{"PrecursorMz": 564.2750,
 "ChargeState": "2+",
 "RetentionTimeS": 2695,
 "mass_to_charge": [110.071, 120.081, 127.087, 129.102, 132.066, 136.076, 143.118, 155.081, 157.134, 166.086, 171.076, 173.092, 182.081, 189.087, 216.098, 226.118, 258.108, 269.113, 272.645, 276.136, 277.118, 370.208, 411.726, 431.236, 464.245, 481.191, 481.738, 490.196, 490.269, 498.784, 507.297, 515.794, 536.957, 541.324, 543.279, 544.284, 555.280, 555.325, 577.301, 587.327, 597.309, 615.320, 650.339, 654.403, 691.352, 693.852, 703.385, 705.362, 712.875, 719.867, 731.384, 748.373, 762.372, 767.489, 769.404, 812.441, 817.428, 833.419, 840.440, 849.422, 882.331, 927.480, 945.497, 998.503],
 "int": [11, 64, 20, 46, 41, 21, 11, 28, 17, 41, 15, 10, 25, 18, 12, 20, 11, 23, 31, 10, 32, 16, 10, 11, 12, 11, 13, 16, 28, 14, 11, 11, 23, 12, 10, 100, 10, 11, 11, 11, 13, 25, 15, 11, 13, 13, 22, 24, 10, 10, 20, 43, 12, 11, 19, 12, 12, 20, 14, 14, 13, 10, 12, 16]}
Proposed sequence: KM[Oxidation]TISQQEF [0.99]
Modified residues: oxidation on M2
Elemental formula: C48H78N12O17S
Share of listed intensity explained: 20%
Bond coverage: 6 of 8
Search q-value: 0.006
Measured neutral mass: 1126.535 Da
Marked peaks: F immonium at 120.081; y1 at 166.086; b2 at 276.136; y2-H2O at 277.118; b8 2+ at 481.738; b4 at 490.269; b5 at 577.301; b6 at 705.362; b7 at 833.419

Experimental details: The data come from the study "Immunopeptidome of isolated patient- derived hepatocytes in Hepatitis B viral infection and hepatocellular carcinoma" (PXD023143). The sample was obtained from Homo sapiens. Recorded for this sample: extract: HLA-I bound peptides (immunoprecipitation). The peptides were analyzed without enzymatic digestion. Acquired on Orbitrap Fusion Lumos with HCD.